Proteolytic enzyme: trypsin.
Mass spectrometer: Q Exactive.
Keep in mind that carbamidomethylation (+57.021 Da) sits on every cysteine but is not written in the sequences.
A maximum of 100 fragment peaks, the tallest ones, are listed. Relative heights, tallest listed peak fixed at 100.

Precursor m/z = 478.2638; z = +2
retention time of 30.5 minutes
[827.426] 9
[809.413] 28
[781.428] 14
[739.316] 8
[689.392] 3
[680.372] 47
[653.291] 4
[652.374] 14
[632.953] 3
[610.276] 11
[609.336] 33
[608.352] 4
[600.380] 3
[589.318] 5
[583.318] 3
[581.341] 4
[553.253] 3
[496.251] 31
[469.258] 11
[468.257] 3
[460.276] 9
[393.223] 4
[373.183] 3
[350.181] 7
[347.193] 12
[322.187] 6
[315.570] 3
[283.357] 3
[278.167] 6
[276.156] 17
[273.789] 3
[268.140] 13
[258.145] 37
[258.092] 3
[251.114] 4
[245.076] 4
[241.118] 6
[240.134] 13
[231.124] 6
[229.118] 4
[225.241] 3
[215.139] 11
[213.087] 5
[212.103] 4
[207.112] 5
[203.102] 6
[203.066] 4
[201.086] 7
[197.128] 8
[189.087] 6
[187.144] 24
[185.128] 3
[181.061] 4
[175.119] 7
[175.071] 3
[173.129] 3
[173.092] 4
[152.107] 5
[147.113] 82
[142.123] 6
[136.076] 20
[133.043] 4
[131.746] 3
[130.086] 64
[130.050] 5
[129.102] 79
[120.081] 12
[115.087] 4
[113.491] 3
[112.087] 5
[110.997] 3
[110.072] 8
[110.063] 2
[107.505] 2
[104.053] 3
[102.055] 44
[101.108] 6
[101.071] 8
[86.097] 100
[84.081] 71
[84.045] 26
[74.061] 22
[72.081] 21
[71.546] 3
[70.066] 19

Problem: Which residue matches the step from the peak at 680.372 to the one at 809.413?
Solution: The step is 129.041; glutamate (E) has residue mass 129.043 and matches it.

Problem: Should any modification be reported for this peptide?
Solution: Yes, namely cyclisation to pyroglutamate on the N-terminus.

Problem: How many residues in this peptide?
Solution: Residues: 8.

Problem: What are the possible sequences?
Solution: (pyro)-QRVELAEK
Match confidence: firm, 99%

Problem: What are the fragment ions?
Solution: 72.081 is immonium V, 84.045 is a1, 84.081 is immonium K-NH3, 86.097 is immonium L/I, 101.071 is immonium Q, 101.108 is immonium K, 102.055 is immonium E, 112.087 is immonium R-NH3, 129.102 is y1-H2O, 130.086 is y1-NH3, 147.113 is y1, 173.092 is internal-AE-CO, 185.128 is internal-LA, 201.086 is internal-AE, 229.118 is internal-VE, 251.114 is b2-NH3, 258.145 is y2-H2O, 268.140 is b2, 276.156 is y2, 347.193 is y3, 350.181 is b3-NH3, 460.276 is y4, 468.257 is a4, 469.258 is p-H2O^2, 496.251 is b4, 581.341 is a5, 589.318 is y5, 609.336 is b5, 652.374 is a6, 680.372 is b6, 809.413 is b7

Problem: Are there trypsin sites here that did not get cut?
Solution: The chain stayed uncut after R2, which makes 1.